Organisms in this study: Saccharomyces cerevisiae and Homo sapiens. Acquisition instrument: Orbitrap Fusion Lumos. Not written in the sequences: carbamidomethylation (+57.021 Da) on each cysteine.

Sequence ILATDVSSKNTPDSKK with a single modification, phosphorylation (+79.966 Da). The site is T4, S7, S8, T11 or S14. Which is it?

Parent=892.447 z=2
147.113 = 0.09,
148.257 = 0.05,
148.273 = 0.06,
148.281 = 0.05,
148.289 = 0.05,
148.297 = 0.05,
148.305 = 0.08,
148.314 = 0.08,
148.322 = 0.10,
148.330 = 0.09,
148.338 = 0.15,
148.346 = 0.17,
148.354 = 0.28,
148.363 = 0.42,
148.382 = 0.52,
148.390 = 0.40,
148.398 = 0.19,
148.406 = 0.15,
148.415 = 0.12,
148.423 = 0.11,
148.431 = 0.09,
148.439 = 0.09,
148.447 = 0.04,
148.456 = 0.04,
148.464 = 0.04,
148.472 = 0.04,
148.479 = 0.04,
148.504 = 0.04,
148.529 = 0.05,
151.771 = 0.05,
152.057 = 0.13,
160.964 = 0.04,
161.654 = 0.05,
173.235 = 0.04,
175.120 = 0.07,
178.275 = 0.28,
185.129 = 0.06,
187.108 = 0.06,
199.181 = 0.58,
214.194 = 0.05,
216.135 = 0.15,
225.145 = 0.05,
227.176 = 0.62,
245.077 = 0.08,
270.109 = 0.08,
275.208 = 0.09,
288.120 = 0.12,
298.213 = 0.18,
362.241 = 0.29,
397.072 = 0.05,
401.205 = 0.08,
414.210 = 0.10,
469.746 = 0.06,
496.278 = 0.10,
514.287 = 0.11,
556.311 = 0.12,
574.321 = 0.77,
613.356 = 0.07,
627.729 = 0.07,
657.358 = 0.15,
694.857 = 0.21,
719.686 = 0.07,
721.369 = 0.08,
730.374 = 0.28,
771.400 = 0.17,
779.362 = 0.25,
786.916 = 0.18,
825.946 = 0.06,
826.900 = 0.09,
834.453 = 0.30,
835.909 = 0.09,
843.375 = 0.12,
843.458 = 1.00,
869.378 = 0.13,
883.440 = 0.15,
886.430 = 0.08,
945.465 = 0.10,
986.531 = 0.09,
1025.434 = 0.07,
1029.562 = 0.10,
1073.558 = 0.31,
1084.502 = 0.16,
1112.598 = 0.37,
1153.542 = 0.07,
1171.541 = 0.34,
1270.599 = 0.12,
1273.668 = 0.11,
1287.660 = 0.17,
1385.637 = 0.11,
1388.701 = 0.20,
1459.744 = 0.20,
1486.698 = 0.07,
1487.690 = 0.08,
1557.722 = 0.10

Supporting ion data: y(7) at 869.378 and b(10) at 1029.562. Fit: T11, not S8. Take y(3) at 362.241 and y(5) at 574.321: this evidence fits T11 and not S14. On the basis of y(7) at 869.378, b(10) at 1029.562 and y(9) at 1084.502, the site that fits is T11, not S7. The site is T11, and the peptide is written ILATDVSSKNT(+79.97)PDSKK.

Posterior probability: 99%
Annotated peaks: 147.113 y(1), 185.129 internal LA, 187.108 internal VS, 199.181 a(2), 216.135 internal SK, 227.176 b(2), 270.109 internal ATD-H2O, 275.208 y(2), 288.120 internal ATD, 298.213 b(3), 362.241 y(3), 401.205 internal LATD, 496.278 b(5)-H2O, 514.287 b(5), 556.311 y(5)-H2O, 574.321 y(5), 613.356 b(6), 657.358 y(6)-H3PO4, 694.857 y(13)-H3PO4 2+, 730.374 y(14)-H3PO4 2+, 771.400 y(7)-H3PO4, 779.362 y(14) 2+, 786.916 y(15)-H3PO4 2+, 826.900 y(15)-H2O 2+, 835.909 y(15) 2+, 843.458 prec-H3PO4 2+, 869.378 y(7), 883.440 prec-H2O 2+, 986.531 y(9)-H3PO4, 1029.562 b(10), 1073.558 y(10)-H3PO4, 1084.502 y(9), 1112.598 b(11)-H3PO4, 1171.541 y(10), 1270.599 y(11), 1287.660 y(12)-H3PO4, 1385.637 y(12), 1388.701 y(13)-H3PO4, 1459.744 y(14)-H3PO4, 1486.698 y(13), 1487.690 y(13) isotope, 1557.722 y(14)